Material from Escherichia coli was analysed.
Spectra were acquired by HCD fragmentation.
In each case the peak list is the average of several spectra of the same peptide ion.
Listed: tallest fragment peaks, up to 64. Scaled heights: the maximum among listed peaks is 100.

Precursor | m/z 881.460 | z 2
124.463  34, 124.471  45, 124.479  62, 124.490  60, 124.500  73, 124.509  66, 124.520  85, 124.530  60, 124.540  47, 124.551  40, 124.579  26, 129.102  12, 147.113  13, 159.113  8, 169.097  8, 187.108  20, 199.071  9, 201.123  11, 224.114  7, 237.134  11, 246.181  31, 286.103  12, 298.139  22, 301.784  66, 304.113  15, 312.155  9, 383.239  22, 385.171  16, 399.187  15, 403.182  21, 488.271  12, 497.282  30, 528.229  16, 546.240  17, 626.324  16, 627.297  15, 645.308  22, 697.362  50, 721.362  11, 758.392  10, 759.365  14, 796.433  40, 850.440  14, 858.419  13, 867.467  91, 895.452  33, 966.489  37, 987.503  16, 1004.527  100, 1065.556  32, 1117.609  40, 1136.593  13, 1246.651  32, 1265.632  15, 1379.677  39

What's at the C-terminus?
Lysine [K].

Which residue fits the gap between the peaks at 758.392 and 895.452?
Between the peaks lies a gap of 137.060, matching histidine (H), for which the residue mass is 137.059.

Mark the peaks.
1004.527 y9; 867.467 y8; 697.362 y6; 796.433 y7; 1117.609 y10; 1379.677 b13; 966.489 b9; 895.452 b8; 1065.556 b10; 1246.651 y11; 246.181 y2; 497.282 y4; 645.308 b6; 298.139 b3-18; 383.239 y3; 403.182 b4; 187.108 b2; 626.324 y5; 987.503 y9-17; 385.171 b4-18; 627.297 b6-18; 304.113 int(SES); 1265.632 b12; 850.440 y8-17; 147.113 y1; 1136.593 b11; 286.103 int(SES-18); 129.102 y1-18; 201.123 int(SL); 237.134 int(HV); 758.392 b7; 159.113 a2; 169.097 b2-18

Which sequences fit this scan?
VSESLELHAVAENHVK
Certainty: 0.99

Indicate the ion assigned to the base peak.
m/z: 1004.527 | Ion: y9 | Description: the last 9 residues (HAVAENHVK), charge 1+

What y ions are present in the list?
y1, y2, y3, y4, y5, y6, y7, y8, y9, y10 and y11.

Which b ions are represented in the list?
b2, b4, b6, b7, b8, b9, b10, b11, b12 and b13.

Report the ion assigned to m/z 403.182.
The peak at m/z 403.182 comes from b4, that is, the first 4 residues (VSES), charge 1+.